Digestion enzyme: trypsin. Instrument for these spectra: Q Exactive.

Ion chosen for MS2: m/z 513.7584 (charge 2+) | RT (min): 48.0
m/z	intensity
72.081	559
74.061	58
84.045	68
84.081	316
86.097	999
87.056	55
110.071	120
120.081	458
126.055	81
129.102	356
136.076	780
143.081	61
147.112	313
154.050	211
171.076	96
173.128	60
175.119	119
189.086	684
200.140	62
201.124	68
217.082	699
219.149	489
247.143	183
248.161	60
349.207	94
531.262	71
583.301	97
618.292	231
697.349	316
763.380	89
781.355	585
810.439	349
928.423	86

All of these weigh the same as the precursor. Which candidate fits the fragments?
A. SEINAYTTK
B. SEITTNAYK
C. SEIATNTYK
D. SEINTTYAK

The answer is SEINAYTTK, option A.

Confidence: 99%
Peaks accounted for:
147.112 → y1
248.161 → y2
349.207 → y3
583.301 → y5
697.349 → y6
810.439 → y7
217.082 → b2
129.102 → y1-H2O
189.086 → a2
74.061 → immonium T
84.045 → immonium E-H2O
84.081 → immonium K-NH3
86.097 → immonium L/I
87.056 → immonium N
136.076 → immonium Y